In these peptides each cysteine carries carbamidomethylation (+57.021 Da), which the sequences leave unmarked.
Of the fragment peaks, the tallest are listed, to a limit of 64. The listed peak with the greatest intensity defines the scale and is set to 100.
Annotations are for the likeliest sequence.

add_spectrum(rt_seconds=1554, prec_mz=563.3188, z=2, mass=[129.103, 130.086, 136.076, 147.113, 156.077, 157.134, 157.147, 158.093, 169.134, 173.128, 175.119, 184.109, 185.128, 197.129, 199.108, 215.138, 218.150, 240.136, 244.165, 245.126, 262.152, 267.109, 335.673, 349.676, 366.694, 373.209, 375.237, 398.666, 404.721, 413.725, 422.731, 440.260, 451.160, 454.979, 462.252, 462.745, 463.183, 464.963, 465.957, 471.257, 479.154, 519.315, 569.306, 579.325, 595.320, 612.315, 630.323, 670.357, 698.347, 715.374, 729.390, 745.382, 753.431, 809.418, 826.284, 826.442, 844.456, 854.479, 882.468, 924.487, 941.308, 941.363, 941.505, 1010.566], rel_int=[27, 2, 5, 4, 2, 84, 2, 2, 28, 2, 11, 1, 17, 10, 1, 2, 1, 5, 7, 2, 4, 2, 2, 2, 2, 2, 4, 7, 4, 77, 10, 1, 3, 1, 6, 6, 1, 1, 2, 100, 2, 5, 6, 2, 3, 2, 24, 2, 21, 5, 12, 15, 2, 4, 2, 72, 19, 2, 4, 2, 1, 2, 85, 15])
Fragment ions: 471.26 -> y8 2+; 941.51 -> y8; 157.13 -> a2; 413.73 -> y7-H2O 2+; 826.44 -> y7-H2O; 169.13 -> int PV-CO; 698.35 -> int PVSREE; 844.46 -> y7; 185.13 -> b2; 1010.57 -> b9; 745.38 -> y6; 422.73 -> y7 2+; 197.13 -> int PV; 244.17 -> y2; 462.75 -> y8-NH3 2+; 462.25 -> y8-H2O 2+; 569.31 -> int PVSRE; 882.47 -> b8; 924.49 -> y8-NH3; 373.21 -> y3; 854.48 -> a8; 753.43 -> b7; 440.26 -> int PVSR
Best candidate: AIPVSREEKP
Match probability: 99%
PTMs: none; Precursor error: +3.6 ppm; Matched intensity: 77%; Bonds covered: 6 of 9; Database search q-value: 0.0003; Termini: one end was not made by the enzyme

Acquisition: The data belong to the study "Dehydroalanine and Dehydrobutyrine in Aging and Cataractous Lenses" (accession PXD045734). The sample originates from Homo sapiens. The sample: material: lens fiber cells; extract: urea-insoluble fraction; lens region: cortex. Protease used: trypsin. Fragmentation: HCD; instrument: Q Exactive.